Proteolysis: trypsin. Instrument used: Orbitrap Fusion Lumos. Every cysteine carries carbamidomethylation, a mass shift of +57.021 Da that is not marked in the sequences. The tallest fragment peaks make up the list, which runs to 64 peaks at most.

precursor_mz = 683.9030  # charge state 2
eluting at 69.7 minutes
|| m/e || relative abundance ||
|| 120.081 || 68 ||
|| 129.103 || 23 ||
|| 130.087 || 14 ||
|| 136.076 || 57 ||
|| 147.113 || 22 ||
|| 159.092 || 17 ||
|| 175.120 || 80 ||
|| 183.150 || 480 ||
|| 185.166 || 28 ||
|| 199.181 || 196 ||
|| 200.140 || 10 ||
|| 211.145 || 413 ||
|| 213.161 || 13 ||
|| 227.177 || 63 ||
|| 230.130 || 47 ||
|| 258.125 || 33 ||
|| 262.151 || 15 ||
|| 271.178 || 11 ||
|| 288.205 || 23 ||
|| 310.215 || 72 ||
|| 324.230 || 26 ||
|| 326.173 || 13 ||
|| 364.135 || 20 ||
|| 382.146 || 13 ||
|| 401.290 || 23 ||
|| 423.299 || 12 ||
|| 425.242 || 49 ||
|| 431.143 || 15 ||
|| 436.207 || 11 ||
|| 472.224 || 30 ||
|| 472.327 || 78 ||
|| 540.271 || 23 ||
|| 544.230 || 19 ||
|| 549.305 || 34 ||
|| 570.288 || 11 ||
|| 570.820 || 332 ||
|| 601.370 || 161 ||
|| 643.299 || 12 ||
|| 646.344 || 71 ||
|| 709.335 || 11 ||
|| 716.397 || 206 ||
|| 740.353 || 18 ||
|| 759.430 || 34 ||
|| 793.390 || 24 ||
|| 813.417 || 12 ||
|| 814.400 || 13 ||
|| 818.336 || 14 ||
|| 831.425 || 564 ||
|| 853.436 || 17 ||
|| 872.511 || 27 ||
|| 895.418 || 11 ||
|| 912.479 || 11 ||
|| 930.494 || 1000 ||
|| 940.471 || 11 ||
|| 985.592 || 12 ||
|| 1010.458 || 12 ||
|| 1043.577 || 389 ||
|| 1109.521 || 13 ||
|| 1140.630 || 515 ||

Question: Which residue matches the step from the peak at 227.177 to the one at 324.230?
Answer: Gap 97.053: proline (P), residue mass 97.053.

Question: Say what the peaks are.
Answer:
- 175.120: y1
- 288.205: y2
- 401.290: y3
- 472.327: y4
- 601.370: y5
- 716.397: y6
- 831.425: y7
- 930.494: y8
- 1043.577: y9
- 1140.630: y10
- 570.820: y10++
- 227.177: b2
- 324.230: b3
- 271.178: y2-NH3
- 813.417: y7-H2O
- 814.400: y7-NH3
- 912.479: y8-H2O
- 199.181: a2
- 183.150: int LP-CO
- 185.166: int LV-CO
- 211.145: int LP
- 213.161: int LV
- 310.215: int PLV
- 423.299: int LPLV
- 425.242: int PLVD
- 431.143: int DDEA
- 540.271: int PLVDD

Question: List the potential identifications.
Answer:
- LLPLVDDEALIR	almost certain

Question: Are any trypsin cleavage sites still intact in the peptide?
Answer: No missed sites.

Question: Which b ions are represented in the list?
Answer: b2 and b3.

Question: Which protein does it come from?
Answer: Alpha-1,4 glucan phosphorylase (PYGB, A0A6J2FBA4), residues 522 to 533.